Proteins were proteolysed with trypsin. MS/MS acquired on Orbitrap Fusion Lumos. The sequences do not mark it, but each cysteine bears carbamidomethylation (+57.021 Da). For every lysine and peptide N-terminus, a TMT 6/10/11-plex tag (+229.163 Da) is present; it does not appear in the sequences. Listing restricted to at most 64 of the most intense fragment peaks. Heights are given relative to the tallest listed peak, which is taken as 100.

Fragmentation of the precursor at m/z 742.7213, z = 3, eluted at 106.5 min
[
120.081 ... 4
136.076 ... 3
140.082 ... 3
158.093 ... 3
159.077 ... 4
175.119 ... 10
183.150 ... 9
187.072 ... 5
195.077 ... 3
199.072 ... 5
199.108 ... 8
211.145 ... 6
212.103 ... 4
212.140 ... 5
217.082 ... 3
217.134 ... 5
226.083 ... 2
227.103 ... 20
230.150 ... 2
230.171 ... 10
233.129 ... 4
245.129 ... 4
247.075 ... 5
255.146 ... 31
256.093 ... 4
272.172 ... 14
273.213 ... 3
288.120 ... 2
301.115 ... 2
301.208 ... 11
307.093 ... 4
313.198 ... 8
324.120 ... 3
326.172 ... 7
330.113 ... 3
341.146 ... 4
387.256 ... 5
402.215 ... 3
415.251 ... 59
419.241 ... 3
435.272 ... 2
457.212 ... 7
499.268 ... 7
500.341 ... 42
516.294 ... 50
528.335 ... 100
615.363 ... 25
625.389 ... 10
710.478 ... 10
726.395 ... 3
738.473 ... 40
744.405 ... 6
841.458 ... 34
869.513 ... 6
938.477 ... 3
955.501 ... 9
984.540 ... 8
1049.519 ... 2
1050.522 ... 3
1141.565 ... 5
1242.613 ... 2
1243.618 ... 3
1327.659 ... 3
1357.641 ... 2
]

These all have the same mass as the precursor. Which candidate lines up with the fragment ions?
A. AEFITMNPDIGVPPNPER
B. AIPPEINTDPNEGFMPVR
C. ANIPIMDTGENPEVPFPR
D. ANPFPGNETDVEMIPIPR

C. b and y ions matched to peaks: 2 for A, 2 for B, 18 for C and 4 for D.

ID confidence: confident
Fragment matches:
ion	m/z
F immonium	120.081
y1-NH3	158.093
int. TG	159.077
y1	175.119
int. IP-CO	183.150
int. GE	187.072
int. DT-H2O	199.072
int. PE-CO	199.108
int. IP	211.145
int. NP	212.103
int. DT	217.082
int. PF-CO	217.134
int. PE	227.103
cleaved tag	230.171
int. PF	245.129
int. MD	247.075
y2-NH3	255.146
y2	272.172
a1	273.213
int. TGE	288.120
int. GEN	301.115
b1	301.208
int. PEV	326.172
int. ENP	341.146
a2	387.256
y3-NH3	402.215
b2	415.251
y3	419.241
int. PIMD	457.212
y4-NH3	499.268
a3	500.341
y4	516.294
b3	528.335
y5	615.363
b4	625.389
a5	710.478
y6-H2O	726.395
b5	738.473
y6	744.405
y7	841.458
b6	869.513
y8-NH3	938.477
y8	955.501
b7	984.540
y10	1141.565
y11	1242.613
y11 isotope	1243.618
y12	1357.641